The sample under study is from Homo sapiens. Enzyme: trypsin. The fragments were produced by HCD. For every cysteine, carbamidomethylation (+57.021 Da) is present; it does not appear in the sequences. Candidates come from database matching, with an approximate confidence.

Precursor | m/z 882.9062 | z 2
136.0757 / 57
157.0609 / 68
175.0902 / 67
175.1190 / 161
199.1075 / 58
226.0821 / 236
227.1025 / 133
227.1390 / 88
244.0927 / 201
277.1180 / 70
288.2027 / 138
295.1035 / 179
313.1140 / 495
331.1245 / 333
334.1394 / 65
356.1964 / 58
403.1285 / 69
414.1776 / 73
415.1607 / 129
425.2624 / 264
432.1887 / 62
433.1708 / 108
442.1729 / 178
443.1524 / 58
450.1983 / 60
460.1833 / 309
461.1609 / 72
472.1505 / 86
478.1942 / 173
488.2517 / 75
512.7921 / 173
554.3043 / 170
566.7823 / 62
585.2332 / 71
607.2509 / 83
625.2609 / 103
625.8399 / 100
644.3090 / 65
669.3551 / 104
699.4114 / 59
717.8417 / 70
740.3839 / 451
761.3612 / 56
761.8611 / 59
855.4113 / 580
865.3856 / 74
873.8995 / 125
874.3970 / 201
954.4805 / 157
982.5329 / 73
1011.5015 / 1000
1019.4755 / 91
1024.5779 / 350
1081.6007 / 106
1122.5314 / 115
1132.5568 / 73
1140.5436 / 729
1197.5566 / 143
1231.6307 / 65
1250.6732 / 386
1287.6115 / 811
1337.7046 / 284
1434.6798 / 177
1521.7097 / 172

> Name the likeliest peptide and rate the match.
  (ac)-SNSFFEGVDWEHIR | almost certain

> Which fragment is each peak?
175.12 → y1
226.08 → b2-18
244.09 → b2
277.12 → internal FE
288.20 → y2
313.11 → b3-18
331.12 → b3
334.14 → internal FEG
425.26 → y3
450.20 → a4
460.18 → b4-18
478.19 → b4
554.30 → y4
607.25 → b5-18
625.26 → b5
644.31 → y10^2+
717.84 → y11^2+
740.38 → y5
761.36 → y12^2+
761.86 → y12^2+ isotope
855.41 → y6
873.90 → p-18^2+
874.40 → p-17^2+
954.48 → y7
1011.50 → y8
1122.53 → y9-18
1140.54 → y9
1287.61 → y10
1434.68 → y11
1521.71 → y12

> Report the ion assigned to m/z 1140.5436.
Assignment for m/z 1140.5436: y9, i.e. the last 9 residues (EGVDWEHIR), charge 1+.

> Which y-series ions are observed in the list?
y1, y2, y3, y4, y5, y6, y7, y8, y9, y10, y11 and y12.